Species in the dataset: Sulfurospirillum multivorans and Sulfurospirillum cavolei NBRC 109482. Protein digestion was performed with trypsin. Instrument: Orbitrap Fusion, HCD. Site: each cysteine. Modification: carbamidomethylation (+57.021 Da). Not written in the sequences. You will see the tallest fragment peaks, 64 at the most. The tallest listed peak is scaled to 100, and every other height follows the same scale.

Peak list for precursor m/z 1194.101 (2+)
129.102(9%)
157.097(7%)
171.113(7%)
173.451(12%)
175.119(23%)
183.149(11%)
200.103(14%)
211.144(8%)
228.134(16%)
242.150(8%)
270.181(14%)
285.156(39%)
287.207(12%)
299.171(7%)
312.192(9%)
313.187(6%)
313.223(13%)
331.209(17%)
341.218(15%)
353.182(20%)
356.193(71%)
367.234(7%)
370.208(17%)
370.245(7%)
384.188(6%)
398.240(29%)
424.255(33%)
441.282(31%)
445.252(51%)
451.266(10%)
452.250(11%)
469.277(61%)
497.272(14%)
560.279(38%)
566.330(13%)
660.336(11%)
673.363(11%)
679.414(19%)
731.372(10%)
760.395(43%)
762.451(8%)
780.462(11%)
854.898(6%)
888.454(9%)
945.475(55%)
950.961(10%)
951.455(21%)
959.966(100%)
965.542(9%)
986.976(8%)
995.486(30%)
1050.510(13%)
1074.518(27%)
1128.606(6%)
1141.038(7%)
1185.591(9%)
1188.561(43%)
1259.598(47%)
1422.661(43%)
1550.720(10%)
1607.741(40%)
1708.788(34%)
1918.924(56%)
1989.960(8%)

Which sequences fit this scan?
IGVQAPITGQYANEGQSIDNGVR
Certainty: 0.99

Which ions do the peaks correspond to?
129.102 (internal GV-CO); 157.097 (internal GV); 171.113 (b2); 175.119 (y1); 183.149 (internal PI-CO); 200.103 (internal QA); 211.144 (internal PI); 228.134 (internal VQ); 270.181 (b3); 285.156 (internal GVQ); 299.171 (internal VQA); 312.192 (internal PIT); 331.209 (y3); 356.193 (internal GVQA); 370.245 (a4); 398.240 (b4); 441.282 (a5); 445.252 (y4); 451.266 (b5-H2O); 452.250 (b5-NH3); 469.277 (b5); 497.272 (internal PITGQ); 560.279 (y5); 566.330 (b6); 660.336 (internal PITGQY); 673.363 (y6); 679.414 (b7); 760.395 (y7); 762.451 (b8-H2O); 780.462 (b8); 854.898 (y16²⁺); 888.454 (y8); 945.475 (y9); 950.961 (y18-H2O²⁺); 951.455 (y18-NH3²⁺); 959.966 (y18²⁺); 965.542 (b10); 986.976 (y19-NH3²⁺); 995.486 (y19²⁺); 1050.510 (y20-H2O²⁺); 1074.518 (y10); 1128.606 (b11); 1185.591 (prec-NH3²⁺); 1188.561 (y11); 1259.598 (y12); 1422.661 (y13); 1550.720 (y14); 1607.741 (y15); 1708.788 (y16); 1918.924 (y18); 1989.960 (y19)